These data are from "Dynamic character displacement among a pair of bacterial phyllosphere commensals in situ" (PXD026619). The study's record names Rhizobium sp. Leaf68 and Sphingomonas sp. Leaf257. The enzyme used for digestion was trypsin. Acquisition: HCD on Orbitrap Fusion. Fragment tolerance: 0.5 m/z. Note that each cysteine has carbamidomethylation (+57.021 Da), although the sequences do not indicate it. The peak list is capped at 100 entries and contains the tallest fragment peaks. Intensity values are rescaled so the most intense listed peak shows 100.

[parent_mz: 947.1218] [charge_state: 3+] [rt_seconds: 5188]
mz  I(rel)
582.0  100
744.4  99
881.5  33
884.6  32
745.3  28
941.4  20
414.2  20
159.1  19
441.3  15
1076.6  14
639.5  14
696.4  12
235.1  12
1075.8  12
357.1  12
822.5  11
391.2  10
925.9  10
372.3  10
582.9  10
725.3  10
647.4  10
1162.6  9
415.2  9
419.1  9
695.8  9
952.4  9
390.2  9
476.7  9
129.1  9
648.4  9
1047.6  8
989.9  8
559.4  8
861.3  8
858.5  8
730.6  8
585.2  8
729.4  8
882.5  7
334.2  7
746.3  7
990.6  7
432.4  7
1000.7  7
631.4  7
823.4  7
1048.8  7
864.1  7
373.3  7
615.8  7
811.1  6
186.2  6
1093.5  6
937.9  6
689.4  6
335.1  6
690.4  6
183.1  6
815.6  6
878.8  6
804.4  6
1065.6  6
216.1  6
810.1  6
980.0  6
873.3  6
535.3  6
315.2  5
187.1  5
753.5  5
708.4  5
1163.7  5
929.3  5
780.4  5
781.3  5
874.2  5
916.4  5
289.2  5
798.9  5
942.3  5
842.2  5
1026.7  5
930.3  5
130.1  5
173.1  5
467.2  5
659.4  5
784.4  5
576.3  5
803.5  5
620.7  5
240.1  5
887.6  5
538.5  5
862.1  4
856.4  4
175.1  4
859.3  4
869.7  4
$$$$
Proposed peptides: {"STWGKEGDTMQLDIDPLAHPAWTGGR": 0.99}
PTMs: none
Chemical formula: C124H187N35O40S
Calculated monoisotopic mass: 2838.3395 Da
Precursor mass error: +1.4 ppm
Share of listed intensity explained: 58%
Residues whose order the peaks leave open: S1-T2, K5-E6, G7-D8, T9-M10
Peak annotations:
582.0,y11++
744.4,y7+
881.5,y8+
884.6,y24+++
745.3,y7+ isotope
941.4,precursor-H2O+++
414.2,b4-H2O+
159.1,imm. W
441.3,y8++
639.5,y12++
357.1,b3-H2O+
822.5,y23+++
372.3,y4-H2O+
725.3,b13++
647.4,y6+
1162.6,y11+
695.8,y13++
952.4,y9+
390.2,y4+
476.7,y9++
1047.6,y19++ or y10-H2O+
989.9,y18++
861.3,b8+
729.4,b7-NH3+
882.5,y8+ isotope
432.4,b4+
1093.5,b10+
689.4,b6+
1065.6,y10+
810.1,y15++
980.0,b18++
753.5,y14++
1163.7,y11+ isotope
289.2,y3+
576.3,y5+
862.1,b8+ isotope
175.1,y1+